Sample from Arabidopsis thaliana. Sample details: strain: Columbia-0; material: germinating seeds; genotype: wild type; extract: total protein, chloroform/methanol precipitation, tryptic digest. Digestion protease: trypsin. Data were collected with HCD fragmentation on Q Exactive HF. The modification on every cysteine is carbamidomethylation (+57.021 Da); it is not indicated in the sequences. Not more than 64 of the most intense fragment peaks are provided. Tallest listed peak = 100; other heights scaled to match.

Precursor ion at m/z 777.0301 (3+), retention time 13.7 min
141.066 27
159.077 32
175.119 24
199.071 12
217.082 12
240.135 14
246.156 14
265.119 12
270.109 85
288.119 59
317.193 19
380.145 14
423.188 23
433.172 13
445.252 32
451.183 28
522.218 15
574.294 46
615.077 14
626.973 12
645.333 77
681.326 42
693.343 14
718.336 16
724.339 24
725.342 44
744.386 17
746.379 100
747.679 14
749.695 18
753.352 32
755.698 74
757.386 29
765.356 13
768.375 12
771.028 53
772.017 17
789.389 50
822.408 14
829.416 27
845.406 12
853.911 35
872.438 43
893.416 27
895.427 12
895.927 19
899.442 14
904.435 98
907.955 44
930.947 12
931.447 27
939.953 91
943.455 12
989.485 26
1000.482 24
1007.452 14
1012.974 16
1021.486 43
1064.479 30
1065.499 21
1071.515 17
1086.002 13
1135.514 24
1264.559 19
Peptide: ASEYATEKGKEAGNM(+15.99)TAEQAAR - 99%
Elemental formula: C94H153N29O38S
Theoretical neutral mass: 2328.0652 Da
Precursor error: +1.4 ppm
Interpreted peaks:
* 141.066 = b2-H2O
* 159.077 = b2
* 175.119 = y1
* 199.071 = internal-SE-H2O
* 217.082 = internal-SE
* 246.156 = y2
* 270.109 = b3-H2O
* 288.119 = b3
* 317.193 = y3
* 380.145 = internal-SEY
* 423.188 = a4
* 433.172 = b4-H2O
* 445.252 = y4
* 451.183 = b4
* 522.218 = b5
* 574.294 = y5
* 645.333 = y6
* 681.326 = y19+++
* 693.343 = y14-CH4SO++
* 724.339 = y20+++
* 725.342 = y14++
* 746.379 = y7
* 753.352 = y21+++
* 755.698 = prec-CH4SO+++
* 757.386 = y15-CH4SO++
* 771.028 = prec-H2O+++
* 789.389 = y15++
* 829.416 = y8-CH4SO
* 853.911 = y16++
* 872.438 = y17-CH4SO++
* 893.416 = y8
* 895.427 = y17-H2O++
* 895.927 = y17-NH3++
* 904.435 = y17++
* 907.955 = y18-CH4SO++
* 930.947 = y18-H2O++
* 931.447 = y18-NH3++
* 939.953 = y18++
* 943.455 = y9-CH4SO
* 989.485 = y19-CH4SO++
* 1000.482 = y10-CH4SO
* 1007.452 = y9
* 1012.974 = y19-NH3++
* 1021.486 = y19++
* 1064.479 = y10
* 1071.515 = y11-CH4SO
* 1086.002 = y20++
* 1135.514 = y11
* 1264.559 = y12